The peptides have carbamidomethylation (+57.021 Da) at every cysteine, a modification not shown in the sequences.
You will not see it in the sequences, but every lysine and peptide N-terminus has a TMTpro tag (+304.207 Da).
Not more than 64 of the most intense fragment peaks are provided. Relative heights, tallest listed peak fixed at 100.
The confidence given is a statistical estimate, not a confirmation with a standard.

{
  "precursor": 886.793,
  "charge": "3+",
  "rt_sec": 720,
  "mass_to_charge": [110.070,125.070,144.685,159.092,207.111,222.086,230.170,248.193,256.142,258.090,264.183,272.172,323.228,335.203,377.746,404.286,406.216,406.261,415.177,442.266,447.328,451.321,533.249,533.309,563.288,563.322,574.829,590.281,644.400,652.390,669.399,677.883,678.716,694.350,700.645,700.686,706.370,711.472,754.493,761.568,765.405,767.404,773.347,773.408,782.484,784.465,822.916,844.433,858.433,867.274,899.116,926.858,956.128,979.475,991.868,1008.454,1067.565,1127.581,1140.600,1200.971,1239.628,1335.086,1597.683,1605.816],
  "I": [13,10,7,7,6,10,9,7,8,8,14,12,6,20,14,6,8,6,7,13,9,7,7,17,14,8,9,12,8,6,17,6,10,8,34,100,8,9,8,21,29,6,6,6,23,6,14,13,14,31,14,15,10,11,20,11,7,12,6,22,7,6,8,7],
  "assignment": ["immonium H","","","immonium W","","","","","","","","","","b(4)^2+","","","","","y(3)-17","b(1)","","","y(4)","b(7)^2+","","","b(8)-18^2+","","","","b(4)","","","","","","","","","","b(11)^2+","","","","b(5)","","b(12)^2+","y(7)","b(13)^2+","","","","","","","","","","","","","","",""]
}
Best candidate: HLGGIPWTYAEDAVPTLTPCR
Confidence: strong, 90%
Molecular formula: C114[13C]7H185N29[15N]2O34S | Explained intensity: 25% | Protein: Cytochrome b-c1 complex subunit 1, mitochondrial (UQCRC1, P31930) | Position in protein: 249-269 | Taxon: Homo sapiens | Observed mass: 2657.357 Da

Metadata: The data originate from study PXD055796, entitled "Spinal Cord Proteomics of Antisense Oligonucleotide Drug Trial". The biological source of the sample is Homo sapiens. Sample details: run type: fraction series; material: spinal cord tissue; extract: high-pH reversed-phase peptide fraction; fraction: 06. The digesting enzyme was trypsin. MS/MS on Orbitrap Astral, fragmentation by HCD.